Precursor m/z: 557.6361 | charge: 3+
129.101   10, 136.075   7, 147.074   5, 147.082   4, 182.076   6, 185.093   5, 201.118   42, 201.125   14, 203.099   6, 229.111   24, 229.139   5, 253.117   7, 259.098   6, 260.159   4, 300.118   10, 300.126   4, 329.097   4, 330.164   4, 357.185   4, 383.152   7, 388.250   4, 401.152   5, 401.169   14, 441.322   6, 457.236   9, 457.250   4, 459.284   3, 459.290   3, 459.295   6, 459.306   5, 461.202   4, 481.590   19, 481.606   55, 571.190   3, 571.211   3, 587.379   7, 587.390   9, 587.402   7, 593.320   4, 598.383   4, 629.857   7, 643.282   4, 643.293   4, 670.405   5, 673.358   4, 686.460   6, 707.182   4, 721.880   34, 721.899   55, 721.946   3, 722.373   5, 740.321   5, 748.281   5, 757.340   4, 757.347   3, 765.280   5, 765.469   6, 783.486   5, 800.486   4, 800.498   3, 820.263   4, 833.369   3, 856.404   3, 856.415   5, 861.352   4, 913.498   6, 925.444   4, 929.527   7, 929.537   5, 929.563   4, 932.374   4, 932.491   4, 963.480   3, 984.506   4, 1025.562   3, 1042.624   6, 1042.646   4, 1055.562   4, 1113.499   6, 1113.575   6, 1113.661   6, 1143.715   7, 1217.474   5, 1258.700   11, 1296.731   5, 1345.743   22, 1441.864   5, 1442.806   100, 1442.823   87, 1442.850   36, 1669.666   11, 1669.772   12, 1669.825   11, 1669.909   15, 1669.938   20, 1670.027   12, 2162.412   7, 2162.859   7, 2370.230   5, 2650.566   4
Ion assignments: y(1) +Q (147.07); y(2) +I (260.16); y(3) +K (388.25); y(4) +A (459.30); y(5) +K (587.39); y(6) +V (686.46); y(7) +N (800.50); y(8) +E (929.54); y(9) +I (1042.62); y(11) +DT (1258.70); y(11)++ (629.86); y(12) +S (1345.74); y(12)++ (673.36); y(13) +P (1442.81); y(13)++ (721.90); y(13)+++ (481.61); b(2) +VE (229.11); y(7)-NH3 (783.49); a(2) (201.13); internal PSD (300.12); internal DTI (330.16); internal PSDT (401.17); internal KAKI (441.32); internal PSDTIE (643.29)
Sequences that fit:
* VEPSDTIENVKAKIQ (prob. 99%)
Theoretical neutral mass: 1669.8887 Da; Error: -1.3 ppm; Share of listed intensity explained: 38%; Bond coverage: 12 of 14; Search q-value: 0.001

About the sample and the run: Sample origin: Homo sapiens. The peptides under study were measured in the absence of a protease digestion step. Note that the instrument was TripleTOF 5600.